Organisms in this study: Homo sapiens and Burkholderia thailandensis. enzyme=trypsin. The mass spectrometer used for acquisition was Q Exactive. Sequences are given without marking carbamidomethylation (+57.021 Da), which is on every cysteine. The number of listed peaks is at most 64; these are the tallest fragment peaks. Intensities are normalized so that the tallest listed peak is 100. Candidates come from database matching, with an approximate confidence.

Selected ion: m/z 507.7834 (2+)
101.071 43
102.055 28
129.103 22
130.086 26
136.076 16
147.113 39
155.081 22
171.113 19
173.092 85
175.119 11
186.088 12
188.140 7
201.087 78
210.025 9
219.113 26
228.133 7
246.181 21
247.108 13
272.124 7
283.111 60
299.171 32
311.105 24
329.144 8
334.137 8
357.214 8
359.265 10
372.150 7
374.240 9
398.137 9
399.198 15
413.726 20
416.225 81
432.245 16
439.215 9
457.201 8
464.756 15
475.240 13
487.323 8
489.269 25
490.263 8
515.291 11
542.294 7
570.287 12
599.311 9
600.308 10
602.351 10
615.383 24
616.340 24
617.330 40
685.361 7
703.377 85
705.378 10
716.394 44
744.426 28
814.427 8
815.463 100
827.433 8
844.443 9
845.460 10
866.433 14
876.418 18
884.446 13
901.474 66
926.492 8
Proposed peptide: IGQVQDQVK
Est. probability: 99%
Also possible: n/a
Modified residues: none; Monoisotopic mass: 1013.5506 Da; Precursor error: +1.7 ppm; Bond coverage: 8 of 8; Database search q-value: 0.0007; Protein's organism: Burkholderia thailandensis; Precursor neutral mass: 1013.552 Da; Order not shown by the fragments: none
Labelled peaks: immonium Q at 101.071; y1-H2O at 129.103; y1-NH3 at 130.086; y1 at 147.113; b2 at 171.113; y2 at 246.181; b3 at 299.171; y3-NH3 at 357.214; QDQ internal at 372.150; y3 at 374.240; y7-H2O^2 at 413.726; y4 at 489.269; y5-H2O at 599.311; y5 at 617.330; y6 at 716.394; y7-NH3 at 827.433; y8-NH3 at 884.446; y8 at 901.474